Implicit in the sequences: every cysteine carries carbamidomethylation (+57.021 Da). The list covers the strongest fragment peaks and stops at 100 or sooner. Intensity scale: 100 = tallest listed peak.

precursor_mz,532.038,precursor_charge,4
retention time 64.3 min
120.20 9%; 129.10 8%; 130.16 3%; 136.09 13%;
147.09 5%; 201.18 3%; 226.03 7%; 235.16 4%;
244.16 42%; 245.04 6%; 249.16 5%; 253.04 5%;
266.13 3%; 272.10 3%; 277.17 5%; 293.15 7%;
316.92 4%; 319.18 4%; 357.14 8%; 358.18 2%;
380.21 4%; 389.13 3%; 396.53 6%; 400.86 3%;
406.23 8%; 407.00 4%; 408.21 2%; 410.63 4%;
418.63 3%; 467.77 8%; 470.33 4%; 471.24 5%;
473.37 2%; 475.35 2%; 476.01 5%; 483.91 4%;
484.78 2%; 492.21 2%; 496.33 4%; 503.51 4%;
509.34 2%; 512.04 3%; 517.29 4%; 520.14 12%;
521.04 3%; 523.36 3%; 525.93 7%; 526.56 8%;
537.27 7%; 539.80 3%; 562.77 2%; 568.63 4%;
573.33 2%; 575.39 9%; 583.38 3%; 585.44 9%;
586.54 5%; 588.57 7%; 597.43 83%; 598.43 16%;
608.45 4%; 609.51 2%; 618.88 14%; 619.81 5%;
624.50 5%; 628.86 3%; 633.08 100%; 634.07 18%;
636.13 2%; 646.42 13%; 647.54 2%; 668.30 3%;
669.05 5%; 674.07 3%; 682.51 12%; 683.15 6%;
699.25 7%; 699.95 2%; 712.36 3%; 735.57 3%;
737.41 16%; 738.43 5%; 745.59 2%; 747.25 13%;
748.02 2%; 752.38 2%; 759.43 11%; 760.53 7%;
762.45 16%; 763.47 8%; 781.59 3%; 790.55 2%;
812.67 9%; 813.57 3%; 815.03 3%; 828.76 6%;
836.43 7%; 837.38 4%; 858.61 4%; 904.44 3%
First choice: RLTLTPHDGSDAVEYLIPK [99%]
Modifications: none
Elemental formula: C95H153N25O30
Monoisotopic mass: 2124.1215 Da
Share of listed intensity explained: 43%
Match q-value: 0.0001
Source protein: DNA-directed RNA polymerase subunit beta' (rpoC, A9W8N9)
Taxon: Methylorubrum extorquens
Precursor neutral mass: 2124.123 Da
Annotated peaks:
147.09  y1
244.16  y2
470.33  y4
762.45  y6
585.44  b5
597.43  b11^2+
633.08  b12^2+
747.25  b14^2+
812.67  y15-18^2+
129.10  a1 or y1-18
682.51  b6 or b13^2+
136.09  imm(Y)
763.47  y6 13C

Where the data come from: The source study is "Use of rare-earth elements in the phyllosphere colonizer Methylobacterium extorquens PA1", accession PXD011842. Sample from Methylorubrum extorquens PA1. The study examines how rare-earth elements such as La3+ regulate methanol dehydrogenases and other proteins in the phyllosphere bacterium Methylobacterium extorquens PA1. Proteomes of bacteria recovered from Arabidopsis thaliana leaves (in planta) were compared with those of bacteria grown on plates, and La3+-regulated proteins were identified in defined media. The sample: strain: PA1; material: bacterial cells; setting: in planta (Arabidopsis thaliana phyllosphere). The peptides result from digestion with trypsin. Fragmentation was carried out by HCD, with Orbitrap Fusion as the instrument. Expect fragment mass errors of up to 0.5 m/z.